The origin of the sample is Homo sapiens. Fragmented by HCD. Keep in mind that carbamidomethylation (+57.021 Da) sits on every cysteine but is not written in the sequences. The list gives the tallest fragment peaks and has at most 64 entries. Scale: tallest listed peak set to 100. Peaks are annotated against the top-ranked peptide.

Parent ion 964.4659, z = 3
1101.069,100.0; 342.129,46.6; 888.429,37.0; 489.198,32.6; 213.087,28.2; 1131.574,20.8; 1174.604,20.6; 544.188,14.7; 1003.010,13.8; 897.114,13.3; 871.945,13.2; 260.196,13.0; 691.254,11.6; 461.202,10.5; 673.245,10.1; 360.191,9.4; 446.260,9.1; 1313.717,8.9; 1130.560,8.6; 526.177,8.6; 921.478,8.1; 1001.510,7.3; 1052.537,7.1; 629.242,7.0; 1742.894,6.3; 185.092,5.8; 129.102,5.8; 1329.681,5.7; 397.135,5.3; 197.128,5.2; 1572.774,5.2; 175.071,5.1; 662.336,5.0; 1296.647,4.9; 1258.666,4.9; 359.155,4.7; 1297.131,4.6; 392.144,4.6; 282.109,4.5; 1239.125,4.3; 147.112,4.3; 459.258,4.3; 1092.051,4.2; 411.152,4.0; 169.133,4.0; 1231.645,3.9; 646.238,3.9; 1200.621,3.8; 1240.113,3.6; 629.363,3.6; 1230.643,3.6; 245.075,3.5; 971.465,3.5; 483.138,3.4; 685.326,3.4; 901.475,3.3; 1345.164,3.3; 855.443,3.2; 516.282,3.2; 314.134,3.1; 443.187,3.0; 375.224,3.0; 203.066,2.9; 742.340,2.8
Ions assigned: 169.133 is int. PV-CO | 175.071 is a2 | 185.092 is int. SP | 197.128 is int. PV | 203.066 is b2 | 213.087 is int. PD | 245.075 is int. DE | 282.109 is b3-H2O | 342.129 is int. PDE | 360.191 is int. PVY | 392.144 is int. DEF | 397.135 is b4-H2O | 459.258 is int. PVYV | 489.198 is int. PDEF | 516.282 is int. PVYVG | 526.177 is b5-H2O | 544.188 is b5 | 629.363 is int. PVYVGI | 673.245 is b6-H2O | 685.326 is int. PDEFPV | 691.254 is b6 | 871.945 is y16^2+ | 888.429 is y8 | 897.114 is y24^3+ | 921.478 is y17^2+ | 1003.010 is y18^2+ | 1052.537 is y19^2+ | 1092.051 is y20-H2O^2+ | 1101.069 is y20^2+ | 1130.560 is y10 | 1174.604 is y21^2+ | 1239.125 is y22^2+ | 1258.666 is y11 | 1296.647 is y23^2+ | 1329.681 is y12 | 1345.164 is y24^2+ | 1572.774 is y14 | 1742.894 is y16
Top candidate: DSPDEFPVYVGINEAKKNCIIVPN(deam)GD
Reliability: favoured, 80%
Alternatives: DSPDEFPVYVGINEAKKN(deam)CIIVPNGD (outside chance, 15%)
From protein: Histone PARylation factor 1 (HPF1, Q9NWY4); Protein positions: 134-159; Taxon: Homo sapiens; Precursor neutral mass: 2890.376 Da